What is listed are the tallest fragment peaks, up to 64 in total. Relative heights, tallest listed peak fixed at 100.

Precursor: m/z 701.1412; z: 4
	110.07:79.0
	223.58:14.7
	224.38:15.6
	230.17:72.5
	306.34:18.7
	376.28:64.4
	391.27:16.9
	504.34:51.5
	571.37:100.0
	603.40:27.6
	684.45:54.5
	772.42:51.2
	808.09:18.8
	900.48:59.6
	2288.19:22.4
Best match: (tmt)-LVEINSENVEHLVHDQIVQK(tmt)
Est. probability: 90%
Chemical formula: C118[13C]8H207N31[15N]2O38; Monoisotopic mass: 2800.5489 Da; Mass error: -4.7 ppm; Explained intensity: 67%; Backbone bonds with an ion: 5 of 19; From protein: Pdzk1l protein (pdzk1, Q08BE7); Protein positions: 178-197; Taxon: Danio rerio
Peak identities: imm H 110.07; intact tag 230.17; y1 376.28; y2 504.34; b3 571.37; y3 603.40; b4 684.45

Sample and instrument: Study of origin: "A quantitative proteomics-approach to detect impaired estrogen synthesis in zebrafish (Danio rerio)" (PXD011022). Organism(s): Danio rerio. Experimental condition: material: liver; time: 21 days exposure. Proteins were cut into peptides with trypsin. Spectra from Q Exactive.